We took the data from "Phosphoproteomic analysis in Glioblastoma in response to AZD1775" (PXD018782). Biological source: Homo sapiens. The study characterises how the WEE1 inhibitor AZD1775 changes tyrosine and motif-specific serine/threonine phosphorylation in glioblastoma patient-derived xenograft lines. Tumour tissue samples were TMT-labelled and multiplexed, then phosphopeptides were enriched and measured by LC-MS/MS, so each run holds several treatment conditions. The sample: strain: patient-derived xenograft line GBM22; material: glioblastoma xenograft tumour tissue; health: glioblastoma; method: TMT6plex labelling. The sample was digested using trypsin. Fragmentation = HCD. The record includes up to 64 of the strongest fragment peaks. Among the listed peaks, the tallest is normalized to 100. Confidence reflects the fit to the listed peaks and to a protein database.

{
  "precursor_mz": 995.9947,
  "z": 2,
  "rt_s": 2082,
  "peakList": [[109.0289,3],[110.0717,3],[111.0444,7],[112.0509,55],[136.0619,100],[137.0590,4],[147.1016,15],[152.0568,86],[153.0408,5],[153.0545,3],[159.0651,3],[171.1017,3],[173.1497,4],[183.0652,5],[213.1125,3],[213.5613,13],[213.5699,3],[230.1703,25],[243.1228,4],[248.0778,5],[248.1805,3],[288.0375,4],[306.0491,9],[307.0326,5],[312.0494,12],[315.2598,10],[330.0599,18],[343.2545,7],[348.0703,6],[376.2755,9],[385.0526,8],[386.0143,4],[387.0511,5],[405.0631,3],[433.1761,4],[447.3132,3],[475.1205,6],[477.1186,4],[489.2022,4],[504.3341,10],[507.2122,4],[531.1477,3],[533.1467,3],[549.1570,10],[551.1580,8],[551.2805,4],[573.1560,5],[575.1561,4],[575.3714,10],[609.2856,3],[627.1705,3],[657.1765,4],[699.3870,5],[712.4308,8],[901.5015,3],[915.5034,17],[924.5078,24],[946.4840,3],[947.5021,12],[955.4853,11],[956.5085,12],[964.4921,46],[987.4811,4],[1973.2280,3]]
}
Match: (tmt)-LM(ox)TGDTY(ph)TAHAGAK(tmt) [moderate]
Observed mass: 1989.975 Da
Annotated peaks:
376.2755	y(1)
447.3132	y(2)
504.3341	y(3)
575.3714	y(4)
712.4308	y(5)
343.2545	b(1)
699.3870	b(5)-CH4SO
315.2598	a(1)
987.4811	precursor-NH3 2+
110.0717	H immonium
230.1703	cleaved tag